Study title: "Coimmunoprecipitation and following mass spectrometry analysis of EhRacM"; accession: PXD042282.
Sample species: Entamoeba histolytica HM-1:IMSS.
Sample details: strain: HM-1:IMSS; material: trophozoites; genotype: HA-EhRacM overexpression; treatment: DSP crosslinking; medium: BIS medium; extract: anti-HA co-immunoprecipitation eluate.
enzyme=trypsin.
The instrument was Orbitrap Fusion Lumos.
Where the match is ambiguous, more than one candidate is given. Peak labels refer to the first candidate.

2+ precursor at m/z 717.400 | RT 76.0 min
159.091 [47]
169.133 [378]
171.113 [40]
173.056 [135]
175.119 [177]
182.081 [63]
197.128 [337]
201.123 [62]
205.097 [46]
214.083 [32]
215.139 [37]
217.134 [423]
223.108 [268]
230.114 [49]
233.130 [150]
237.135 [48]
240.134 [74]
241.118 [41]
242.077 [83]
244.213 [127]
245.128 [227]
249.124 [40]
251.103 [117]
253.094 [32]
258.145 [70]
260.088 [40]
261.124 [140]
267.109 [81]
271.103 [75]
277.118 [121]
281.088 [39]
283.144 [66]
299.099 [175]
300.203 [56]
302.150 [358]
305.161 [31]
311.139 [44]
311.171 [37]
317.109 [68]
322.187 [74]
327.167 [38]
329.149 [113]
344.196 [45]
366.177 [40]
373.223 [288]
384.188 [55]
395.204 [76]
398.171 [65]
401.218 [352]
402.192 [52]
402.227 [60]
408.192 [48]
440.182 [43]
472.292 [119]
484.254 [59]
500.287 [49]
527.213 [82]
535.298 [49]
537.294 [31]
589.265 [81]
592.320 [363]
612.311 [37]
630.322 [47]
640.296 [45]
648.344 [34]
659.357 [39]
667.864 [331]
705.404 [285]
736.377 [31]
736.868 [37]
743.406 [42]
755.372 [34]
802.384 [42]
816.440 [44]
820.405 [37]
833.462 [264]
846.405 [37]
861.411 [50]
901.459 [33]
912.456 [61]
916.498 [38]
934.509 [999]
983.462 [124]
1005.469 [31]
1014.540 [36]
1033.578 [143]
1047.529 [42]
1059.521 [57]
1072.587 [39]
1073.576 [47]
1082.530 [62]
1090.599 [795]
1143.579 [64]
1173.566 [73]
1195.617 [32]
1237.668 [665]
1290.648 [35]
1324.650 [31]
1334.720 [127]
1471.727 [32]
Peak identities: 175.119 [y1 +R]; 322.187 [y2 +F]; 535.298 [y4 +NV]; 592.320 [y5 +G]; 705.404 [y6 +I]; 833.462 [y7 +Q]; 934.509 [y8 +T]; 1033.578 [y9 +V]; 1090.599 [y10 +G]; 1237.668 [y11 +F]; 1334.720 [y12 +P]; 667.864 [y12(2+)]; 197.128 [b2 +VP]; 344.196 [b3 +F]; 401.218 [b4 +G]; 500.287 [b5 +V]; 305.161 [y2-NH3]; 816.440 [y7-NH3]; 916.498 [y8-H2O]; 1072.587 [y10-H2O]; 1073.576 [y10-NH3]; 537.294 [y10-NH3(2+)]; 659.357 [y12-NH3(2+)]; 169.133 [a2]; 373.223 [a4]; 472.292 [a5]; 171.113 [IG internal]; 201.123 [VT internal]; 205.097 [FG internal]; 217.134 [PF-CO internal]; 230.114 [TQ internal]; 240.134 [GVT-H2O internal]; 245.128 [PF internal]; 258.145 [GVT internal]; 302.150 [PFG internal]; 630.322 [PFGVTQ internal]
Best candidate: VPFGVTQIGNVFR (very high)
Elemental formula: C67H104N18O17; Intensity explained: 65%; From protein: glycine--tRNA ligase (EHI_073460, C4LXL0); Position in protein: 215-227; Organism: Entamoeba histolytica